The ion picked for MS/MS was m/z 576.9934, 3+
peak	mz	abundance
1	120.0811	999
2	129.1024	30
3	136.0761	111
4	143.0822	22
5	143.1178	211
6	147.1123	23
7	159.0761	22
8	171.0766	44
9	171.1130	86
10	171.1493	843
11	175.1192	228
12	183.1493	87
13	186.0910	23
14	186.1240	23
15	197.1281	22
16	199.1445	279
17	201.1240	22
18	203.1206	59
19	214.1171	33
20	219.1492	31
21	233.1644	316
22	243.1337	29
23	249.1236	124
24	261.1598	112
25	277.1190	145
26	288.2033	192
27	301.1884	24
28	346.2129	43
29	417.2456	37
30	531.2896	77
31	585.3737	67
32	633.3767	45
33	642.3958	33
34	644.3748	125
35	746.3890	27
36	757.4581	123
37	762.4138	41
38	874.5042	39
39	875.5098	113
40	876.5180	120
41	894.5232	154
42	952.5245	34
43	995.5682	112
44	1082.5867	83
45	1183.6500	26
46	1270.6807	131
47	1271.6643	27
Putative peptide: VVFLSTSTHLLNELR
Posterior probability: 99%
Lower-ranked matches: -
Modifications: none | Mass error: +0.8 ppm | Cleavages seen: 13 of 14 | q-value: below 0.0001 | Measured neutral mass: 1727.958 Da
Interpreted peaks:
- 120.08: F immonium
- 171.15: a2
- 233.16: FL-CO internal
- 199.14: b2
- 175.12: y1
- 288.20: y2
- 894.52: y7
- 1270.68: y11
- 644.37: y5
- 757.46: y6
- 261.16: FL internal
- 995.57: y8
- 1082.59: y9
- 531.29: y4
- 346.21: b3
- 417.25: y3
- 243.13: EL internal
- 1183.65: y10
- 201.12: LS internal

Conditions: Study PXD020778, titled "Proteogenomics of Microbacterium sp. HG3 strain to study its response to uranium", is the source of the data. The sample was sourced from Microbacterium sp. Sample conditions: strain: HG3. Proteins were cut into peptides with trypsin. MS/MS acquired on Q Exactive HF.